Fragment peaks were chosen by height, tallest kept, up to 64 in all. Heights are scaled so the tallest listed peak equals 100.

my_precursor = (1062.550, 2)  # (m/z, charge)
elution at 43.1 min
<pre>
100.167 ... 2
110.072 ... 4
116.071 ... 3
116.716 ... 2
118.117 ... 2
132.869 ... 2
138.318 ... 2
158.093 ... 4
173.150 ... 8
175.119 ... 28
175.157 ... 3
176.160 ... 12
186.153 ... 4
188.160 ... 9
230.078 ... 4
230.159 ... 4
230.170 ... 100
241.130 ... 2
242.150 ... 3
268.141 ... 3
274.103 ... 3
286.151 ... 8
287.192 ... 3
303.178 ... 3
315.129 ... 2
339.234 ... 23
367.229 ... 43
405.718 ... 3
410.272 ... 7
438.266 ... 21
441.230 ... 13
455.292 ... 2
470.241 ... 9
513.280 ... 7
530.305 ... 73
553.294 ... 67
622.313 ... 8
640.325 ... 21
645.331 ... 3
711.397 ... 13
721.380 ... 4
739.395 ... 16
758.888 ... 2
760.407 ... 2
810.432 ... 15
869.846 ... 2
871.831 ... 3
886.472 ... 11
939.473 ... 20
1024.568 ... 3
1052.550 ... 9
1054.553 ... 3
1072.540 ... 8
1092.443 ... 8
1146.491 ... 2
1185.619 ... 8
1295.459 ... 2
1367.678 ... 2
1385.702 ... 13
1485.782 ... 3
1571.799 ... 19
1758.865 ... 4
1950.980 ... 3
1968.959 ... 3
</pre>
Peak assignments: y1 (175.119); y2 (303.178); y4 (530.305); y5 (645.331); y7 (886.472); y9 (1072.540); y10 (1185.619); y12 (1385.702); y14 (1571.799); b1 (367.229); b2 (438.266); b3 (553.294); b4 (640.325); b5 (739.395); b6 (810.432); b7 (939.473); b8 (1052.550); y1-NH3 (158.093); y2-NH3 (286.151); y4-NH3 (513.280); b4-H2O (622.313); b5-H2O (721.380); a1 (339.234); a2 (410.272); a5 (711.397); a8 (1024.568); internal DN (230.078); internal QI (242.150); internal ADS (274.103); internal GEQ (315.129); immonium H (110.072); whole tag (230.170)
First choice: [+229.1629]-HADSVAELGEQIDNLQR [99%]
Modified residues: a TMT 6/10/11-plex tag on the N-terminus; Chemical formula: C86[13C]4H147N26[15N]O32; Calculated mass: 2123.0810 Da; Intensity explained: 82%; Bonds covered: 13 of 16; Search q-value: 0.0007; Order taken from the database: G9-E10, Q11-I12, N14-L15

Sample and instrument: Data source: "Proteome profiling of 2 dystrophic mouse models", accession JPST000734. The sample was prepared from Mus musculus. Peptides were generated by digestion with trypsin. Instrument and fragmentation method: Q Exactive, HCD.